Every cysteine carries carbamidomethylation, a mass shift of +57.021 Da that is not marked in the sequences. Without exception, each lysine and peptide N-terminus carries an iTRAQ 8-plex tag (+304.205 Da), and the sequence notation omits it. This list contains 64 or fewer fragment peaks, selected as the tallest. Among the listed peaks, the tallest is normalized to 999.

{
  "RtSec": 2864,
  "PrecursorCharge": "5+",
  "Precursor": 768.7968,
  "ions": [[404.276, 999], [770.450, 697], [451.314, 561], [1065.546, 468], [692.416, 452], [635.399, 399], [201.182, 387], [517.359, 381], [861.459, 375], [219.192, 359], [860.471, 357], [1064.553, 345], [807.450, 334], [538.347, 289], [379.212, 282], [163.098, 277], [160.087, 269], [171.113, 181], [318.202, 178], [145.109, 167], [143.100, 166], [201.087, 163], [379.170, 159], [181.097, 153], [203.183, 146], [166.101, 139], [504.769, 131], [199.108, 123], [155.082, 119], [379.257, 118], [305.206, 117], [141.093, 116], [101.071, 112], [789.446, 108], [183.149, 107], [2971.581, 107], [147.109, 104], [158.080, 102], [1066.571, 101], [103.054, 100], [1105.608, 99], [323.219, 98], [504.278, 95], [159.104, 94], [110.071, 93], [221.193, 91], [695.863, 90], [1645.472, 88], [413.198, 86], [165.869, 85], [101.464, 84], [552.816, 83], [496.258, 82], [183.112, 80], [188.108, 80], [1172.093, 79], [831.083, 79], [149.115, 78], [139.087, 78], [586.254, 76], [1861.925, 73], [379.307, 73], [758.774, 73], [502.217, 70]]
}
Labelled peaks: 451.314 y1; 538.347 y2; 635.399 y3; 318.202 y3++; 692.416 y4; 807.450 y5; 504.278 y7++; 552.816 y8++; 404.276 b1; 517.359 b2; 860.471 b5; 1064.553 b7; 789.446 y5-H2O; 413.198 internal PTVD; 101.071 imm. Q; 110.071 imm. H
Possible sequences:
  VINDNFGLAEGLMTTVHSMTATQPTVDGPSK 90%
Precursor mass error: -5.7 ppm | Matched intensity: 40% | Bonds covered: 11 of 30 | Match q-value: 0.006

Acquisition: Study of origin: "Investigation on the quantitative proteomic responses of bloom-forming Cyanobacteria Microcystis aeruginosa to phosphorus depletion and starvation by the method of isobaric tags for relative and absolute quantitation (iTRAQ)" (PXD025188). Sample source (organism): Microcystis aeruginosa. Digested with trypsin. Spectra were acquired by HCD fragmentation; the instrument was Q Exactive HF.